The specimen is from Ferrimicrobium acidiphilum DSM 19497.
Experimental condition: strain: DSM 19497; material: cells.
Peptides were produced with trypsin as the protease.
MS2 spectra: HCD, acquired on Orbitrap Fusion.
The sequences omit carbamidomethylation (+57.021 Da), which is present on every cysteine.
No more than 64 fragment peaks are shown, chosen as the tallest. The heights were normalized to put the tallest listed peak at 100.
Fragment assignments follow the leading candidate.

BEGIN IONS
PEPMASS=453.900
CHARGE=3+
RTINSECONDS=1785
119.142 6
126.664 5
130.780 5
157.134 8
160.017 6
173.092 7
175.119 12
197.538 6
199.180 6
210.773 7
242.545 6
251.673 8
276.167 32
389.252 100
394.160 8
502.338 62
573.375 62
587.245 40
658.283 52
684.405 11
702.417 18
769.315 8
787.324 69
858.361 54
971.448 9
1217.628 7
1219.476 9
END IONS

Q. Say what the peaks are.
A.
y(1): 175.119
y(2): 276.167
y(3): 389.252
y(4): 502.338
y(4)++: 251.673
y(5): 573.375
y(6): 702.417
b(5): 587.245
b(6): 658.283
b(7): 787.324
b(8): 858.361
b(9): 971.448
y(6)-H2O: 684.405
b(7)-H2O: 769.315

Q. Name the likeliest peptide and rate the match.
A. {"DGREEAEALLTR": "99%"}

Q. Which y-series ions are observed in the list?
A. y1, y2, y3, y4, y5 and y6.

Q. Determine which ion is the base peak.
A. The signal at m/z 389.252 corresponds to y(3), namely the last 3 residues (LTR), charge 1+.

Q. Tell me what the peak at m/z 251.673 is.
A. Ion y(4)++ is the peak at m/z 251.673: the last 4 residues (LLTR), charge 2+.

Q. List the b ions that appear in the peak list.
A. b5, b6, b7, b8 and b9.